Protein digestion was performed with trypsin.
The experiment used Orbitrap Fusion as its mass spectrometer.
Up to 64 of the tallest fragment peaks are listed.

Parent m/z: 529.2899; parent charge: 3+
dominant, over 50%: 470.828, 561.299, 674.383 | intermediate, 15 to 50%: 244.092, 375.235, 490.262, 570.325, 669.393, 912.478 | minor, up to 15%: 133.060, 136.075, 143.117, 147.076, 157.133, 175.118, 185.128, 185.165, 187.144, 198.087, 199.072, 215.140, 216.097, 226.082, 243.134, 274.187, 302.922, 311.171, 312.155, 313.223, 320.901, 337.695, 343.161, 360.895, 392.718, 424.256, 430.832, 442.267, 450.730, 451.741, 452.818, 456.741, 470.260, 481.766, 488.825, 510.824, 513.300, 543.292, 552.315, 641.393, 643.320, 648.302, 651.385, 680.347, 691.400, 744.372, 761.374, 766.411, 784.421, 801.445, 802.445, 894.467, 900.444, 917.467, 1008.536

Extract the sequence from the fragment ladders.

At charge 3+, a precursor m/z of 529.2899 gives a neutral mass of 1584.848 Da.

y ladder, read from the C-terminal end, beginning with water plus a proton (19.018):
y1 175.118: +156.100 = R
y2 274.187: +99.069 = V
y3 375.235: +101.048 = T
y4 490.262: +115.027 = D
y5 561.299: +71.037 = A
y6 674.383: +113.084 = L/I
y7 802.445: +128.062 = Q
y8 917.467: +115.022 = perhaps D
Taking the last y ion from MH+ leaves 668.39 = a stretch that the mass alone does not identify

Beginning at a proton (1.007), read the b ions from the N-terminus:
b 313.223: +312.216 = perhaps R + R
b 442.267: +129.044 = E
b 513.300: +71.033 = A
b 570.325: +57.025 = G
b 669.393: +99.068 = V
b 784.421: +115.028 = perhaps D
b 912.478: +128.057 = Q

From these steps alone: (312.216 Da)EAGV(115.028 Da)QLADTVR. L stands for leucine or isoleucine, which have the same mass.

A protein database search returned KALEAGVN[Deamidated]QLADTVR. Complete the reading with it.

312.216 = KAL (calculated 312.216)
115.028 = N[Deamidated] (calculated 115.027)
Total: 1584.847 Da calculated, 1584.848 Da from the precursor.

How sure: very strong
Fragment ions: 157.133 (internal AL-CO) | 175.118 (y1) | 185.128 (internal AL) | 215.140 (internal LE-CO) | 216.097 (internal N[Deamidated]Q-CO) | 243.134 (internal LE) | 244.092 (internal N[Deamidated]Q) | 274.187 (y2) | 313.223 (b3) | 337.695 (y6²⁺) | 343.161 (internal VN[Deamidated]Q) | 375.235 (y3) | 392.718 (b8²⁺) | 424.256 (b4-H2O) | 442.267 (b4) | 456.741 (b9²⁺) | 490.262 (y4) | 513.300 (b5) | 543.292 (y5-H2O) | 552.315 (b6-H2O) | 561.299 (y5) | 570.325 (b6) | 641.393 (a7) | 651.385 (b7-H2O) | 669.393 (b7) | 674.383 (y6) | 766.411 (b8-H2O) | 784.421 (b8) | 802.445 (y7) | 894.467 (b9-H2O) | 900.444 (y8-NH3) | 912.478 (b9) | 917.467 (y8) | 1008.536 (b10-NH3)